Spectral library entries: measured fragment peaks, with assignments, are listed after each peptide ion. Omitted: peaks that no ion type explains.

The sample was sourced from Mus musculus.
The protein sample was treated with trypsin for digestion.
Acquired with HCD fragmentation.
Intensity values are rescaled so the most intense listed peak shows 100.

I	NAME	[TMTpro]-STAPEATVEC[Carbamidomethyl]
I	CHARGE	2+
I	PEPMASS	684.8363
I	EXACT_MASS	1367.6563
|m/z|Int. (%)|assignment|
|-----|-----|-----|
|564.331|100|b3|
|290.080|71|y2-H2O|
|944.501|52|b7-H2O|
|179.048|47|y1|
|962.510|40|b7|
|790.426|35|b5|
|861.463|28|b6|
|1061.579|19|b8|
|308.091|17|y2|
|1043.565|17|b8-H2O|
|227.102|15|internal-PE|
|493.294|12|b2|
|1190.621|11|b9|
|298.140|9|internal-APE|
|201.123|7|internal-TV|
|536.336|7|a3|
|229.118|6|internal-VE|
|546.321|5|b3-H2O|
|1033.587|5|a8|
|173.128|5|internal-TV-CO|
|392.247|5|b1|
|833.468|4|a6|
|199.107|4|internal-PE-CO|
|399.187|4|internal-TAPE|
|762.432|4|a5|
|407.159|3|y3|
|934.520|3|a7|
|330.165|2|internal-TVE|
|475.284|2|b2-H2O|
|305.214|1|whole tag|
$$$$
Est. probability: 0.99

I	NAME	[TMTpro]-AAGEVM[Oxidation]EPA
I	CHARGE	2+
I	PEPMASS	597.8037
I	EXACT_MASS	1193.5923
|m/z|Int. (%)|assignment|
|-----|-----|-----|
|187.107|100|y2|
|633.352|55|b4|
|732.420|53|b5|
|1008.498|44|b7|
|944.500|24|b7-CH4SO|
|879.456|21|b6|
|277.085|13|internal-M[Oxidation]E|
|815.457|12|b6-CH4SO|
|980.503|10|a7|
|447.288|9|b2|
|376.251|9|b1|
|704.425|7|a5|
|605.357|6|a4|
|259.074|6|internal-M[Oxidation]E-H2O|
|504.310|5|b3|
|298.139|5|y3-H2O|
|714.410|5|b5-H2O|
|565.804|4|prec-CH4SO 2+|
|376.153|3|internal-EVM[Oxidation]|
|249.090|2|internal-M[Oxidation]E-CO|
|305.214|2|whole tag|
|316.150|2|y3|
|247.111|2|internal-VM[Oxidation]|
|348.256|2|a1|
|990.486|1|b7-H2O|
$$$$
Est. probability: 0.99

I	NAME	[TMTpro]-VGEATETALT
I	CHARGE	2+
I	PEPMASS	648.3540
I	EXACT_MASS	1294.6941
|m/z|Int. (%)|assignment|
|-----|-----|-----|
|661.384|100|b4|
|762.431|63|b5|
|1063.556|50|b8|
|891.474|45|b6|
|590.346|40|b3|
|974.507|30|b7-H2O|
|992.519|28|b7|
|215.139|25|y2-H2O|
|744.420|23|b5-H2O|
|1045.547|19|b8-H2O|
|233.150|17|y2|
|404.282|13|b1|
|639.350|12|prec-H2O 2+|
|305.215|12|whole tag|
|387.225|6|y4-H2O|
|873.471|6|b6-H2O|
$$$$
Est. probability: 0.99